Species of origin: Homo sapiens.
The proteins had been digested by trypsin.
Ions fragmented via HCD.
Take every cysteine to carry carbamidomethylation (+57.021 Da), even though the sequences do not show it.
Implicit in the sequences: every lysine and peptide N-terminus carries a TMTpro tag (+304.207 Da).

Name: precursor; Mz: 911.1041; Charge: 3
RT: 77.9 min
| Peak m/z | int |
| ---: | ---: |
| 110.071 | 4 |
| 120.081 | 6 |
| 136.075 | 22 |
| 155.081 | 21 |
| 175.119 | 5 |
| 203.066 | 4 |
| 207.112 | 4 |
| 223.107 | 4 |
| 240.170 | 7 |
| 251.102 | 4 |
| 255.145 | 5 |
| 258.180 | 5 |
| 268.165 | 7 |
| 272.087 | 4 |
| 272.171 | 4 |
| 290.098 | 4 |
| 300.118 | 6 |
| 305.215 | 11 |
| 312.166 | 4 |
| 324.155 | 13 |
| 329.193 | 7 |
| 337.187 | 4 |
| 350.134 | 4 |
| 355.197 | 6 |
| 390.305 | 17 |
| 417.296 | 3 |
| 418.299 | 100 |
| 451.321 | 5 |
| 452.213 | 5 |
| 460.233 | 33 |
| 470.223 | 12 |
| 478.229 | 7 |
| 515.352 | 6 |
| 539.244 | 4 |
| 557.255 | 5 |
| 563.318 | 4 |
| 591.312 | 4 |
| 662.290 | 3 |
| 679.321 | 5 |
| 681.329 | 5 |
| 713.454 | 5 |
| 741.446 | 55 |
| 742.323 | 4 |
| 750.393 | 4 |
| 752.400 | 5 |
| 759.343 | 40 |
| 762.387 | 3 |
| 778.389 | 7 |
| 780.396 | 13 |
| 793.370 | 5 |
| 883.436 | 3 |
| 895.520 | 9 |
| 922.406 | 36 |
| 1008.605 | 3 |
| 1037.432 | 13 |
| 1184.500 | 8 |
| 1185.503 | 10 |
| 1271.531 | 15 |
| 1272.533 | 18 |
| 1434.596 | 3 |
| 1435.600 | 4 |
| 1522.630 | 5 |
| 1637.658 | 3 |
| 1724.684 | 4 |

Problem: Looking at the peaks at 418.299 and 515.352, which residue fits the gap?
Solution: The difference is 97.053, which corresponds to proline (P), residue mass 97.053.

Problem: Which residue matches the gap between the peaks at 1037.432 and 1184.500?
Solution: Gap 147.068: phenylalanine (F), residue mass 147.068.

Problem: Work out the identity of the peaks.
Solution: y1 at 175.119, y2 at 272.171, y3 at 329.193, y4 at 460.233, y6 at 662.290, y7 at 759.343, y8 at 922.406, y9 at 1037.432, y10 at 1184.500, y11 at 1271.531, y12 at 1434.596, b1 at 418.299, b2 at 515.352, b4 at 741.446, b6 at 895.520, b7 at 1008.605, y2-NH3 at 255.145, y3-NH3 at 312.166, y5-H2O at 557.255, y7-NH3 at 742.323, a1 at 390.305, a4 at 713.454, internal PG at 155.081, internal SD at 203.066, internal SY-CO at 223.107, internal SY at 251.102, internal PGL at 268.165, internal SDS-H2O at 272.087, internal SDS at 290.098, internal PSD at 300.118, internal PPE at 324.155, internal SFD at 350.134, internal PGLS at 355.197, internal PGLSD at 470.223, internal PPEPG at 478.229, internal PPEPGL at 591.312, F immonium at 120.081, Y immonium at 136.075, whole tag at 305.215, y10 M+1 at 1185.503, y11 M+1 at 1272.533, y12 M+1 at 1435.600

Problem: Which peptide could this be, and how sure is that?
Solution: LPPEPGLSDSYSFDYPSDMGPR
Confidence in the match: confident, 99%

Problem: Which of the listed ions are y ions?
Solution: y1, y2, y3, y4, y6, y7, y8, y9, y10, y11 and y12.

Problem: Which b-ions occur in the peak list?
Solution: b1, b2, b4, b6 and b7.